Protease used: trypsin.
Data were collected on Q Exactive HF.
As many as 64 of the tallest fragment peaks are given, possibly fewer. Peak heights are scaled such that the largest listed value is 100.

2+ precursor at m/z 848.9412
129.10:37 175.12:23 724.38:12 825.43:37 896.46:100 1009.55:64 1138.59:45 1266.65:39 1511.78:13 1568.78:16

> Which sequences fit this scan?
{"KGSGTQEIATTMAFVR": 0.99}

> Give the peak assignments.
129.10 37 ?
175.12 23 y1
724.38 12 y6
825.43 37 y7
896.46 100 y8
1009.55 64 y9
1138.59 45 y10
1266.65 39 y11
1511.78 13 ?
1568.78 16 y15

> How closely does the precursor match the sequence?
By calculation the m/z is 848.9380, which means an error of +3.8 ppm.